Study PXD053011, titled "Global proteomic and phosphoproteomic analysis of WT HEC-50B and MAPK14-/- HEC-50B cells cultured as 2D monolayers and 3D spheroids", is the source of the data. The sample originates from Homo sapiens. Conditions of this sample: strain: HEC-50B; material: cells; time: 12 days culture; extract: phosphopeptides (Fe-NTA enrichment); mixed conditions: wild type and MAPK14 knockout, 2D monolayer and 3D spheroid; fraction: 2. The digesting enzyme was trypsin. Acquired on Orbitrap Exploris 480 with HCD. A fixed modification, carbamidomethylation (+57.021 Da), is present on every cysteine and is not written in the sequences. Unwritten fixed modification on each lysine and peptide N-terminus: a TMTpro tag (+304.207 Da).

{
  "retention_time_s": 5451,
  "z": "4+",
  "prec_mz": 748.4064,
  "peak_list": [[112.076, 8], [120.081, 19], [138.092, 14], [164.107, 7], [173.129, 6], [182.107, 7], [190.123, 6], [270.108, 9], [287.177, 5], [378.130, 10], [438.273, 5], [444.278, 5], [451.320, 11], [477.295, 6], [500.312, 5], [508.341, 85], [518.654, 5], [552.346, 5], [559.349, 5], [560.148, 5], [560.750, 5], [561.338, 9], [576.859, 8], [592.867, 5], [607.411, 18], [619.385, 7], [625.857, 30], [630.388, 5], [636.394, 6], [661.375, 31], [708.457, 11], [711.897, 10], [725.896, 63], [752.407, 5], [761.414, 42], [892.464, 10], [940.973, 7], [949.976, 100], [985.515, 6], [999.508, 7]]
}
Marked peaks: 451.32 -> y1+, 508.34 -> y2+, 607.41 -> y3+, 708.46 -> y4+, 561.34 -> b7++, 625.86 -> b8++, 661.38 -> b9++, 725.90 -> b10++, 761.41 -> b11++, 892.46 -> b13++, 949.98 -> b14++, 999.51 -> b15++, 752.41 -> b11-H2O++, 940.97 -> b14-H2O++, 378.13 -> int(FDD), 120.08 -> Imm-F
Candidate sequences:
- RDFIATLEAEAFDDVVGETVGK (prob. 99%)
PTMs: only the fixed ones
Intensity explained: 75%
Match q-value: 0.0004
From protein: Microtubule-associated protein 4 (MAP4, P27816)
Protein positions: 23-44
Taxon: Homo sapiens
Precursor neutral mass: 2989.596 Da
Order not shown by the fragments: R1-L7, F12-D13, V16-E18